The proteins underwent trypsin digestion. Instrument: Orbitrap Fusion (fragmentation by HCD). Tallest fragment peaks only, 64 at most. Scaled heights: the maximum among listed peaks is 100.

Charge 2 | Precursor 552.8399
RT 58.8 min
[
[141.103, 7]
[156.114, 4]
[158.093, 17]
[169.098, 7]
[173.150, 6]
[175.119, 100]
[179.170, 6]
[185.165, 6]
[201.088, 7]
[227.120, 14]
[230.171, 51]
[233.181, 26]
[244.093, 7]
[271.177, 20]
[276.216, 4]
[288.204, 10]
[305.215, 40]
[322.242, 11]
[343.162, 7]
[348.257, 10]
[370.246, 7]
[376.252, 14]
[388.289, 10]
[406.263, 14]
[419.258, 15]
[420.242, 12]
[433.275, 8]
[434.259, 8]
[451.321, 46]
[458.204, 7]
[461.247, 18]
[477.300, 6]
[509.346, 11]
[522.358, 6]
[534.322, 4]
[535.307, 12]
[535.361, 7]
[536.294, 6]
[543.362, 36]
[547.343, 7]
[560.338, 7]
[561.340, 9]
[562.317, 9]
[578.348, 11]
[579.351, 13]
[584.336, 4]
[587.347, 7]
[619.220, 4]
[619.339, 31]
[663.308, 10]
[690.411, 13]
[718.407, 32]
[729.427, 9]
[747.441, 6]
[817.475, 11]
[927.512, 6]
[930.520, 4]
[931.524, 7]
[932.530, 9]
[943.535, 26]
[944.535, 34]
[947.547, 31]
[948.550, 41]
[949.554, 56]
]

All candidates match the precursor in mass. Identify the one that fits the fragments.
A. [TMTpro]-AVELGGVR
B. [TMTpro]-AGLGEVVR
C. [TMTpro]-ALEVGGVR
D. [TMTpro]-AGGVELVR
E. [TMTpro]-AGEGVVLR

E
The counts of b and y ions that match are 3 for A, 4 for B, 3 for C, 5 for D and 10 for E.

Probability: 0.99
Peak assignments: 175.12 = y1; 305.22 = tag ion; 543.36 = y5; 718.41 = b5; 619.34 = b4; 271.18 = y2-NH3; 158.09 = y1-NH3; 376.25 = b1; 690.41 = a5; 817.48 = b6; 288.20 = y2; 348.26 = a1; 562.32 = b3; 729.43 = y7; 433.28 = b2; 343.16 = internal GEGV; 244.09 = internal GEG; 370.25 = y3-NH3; 534.32 = a3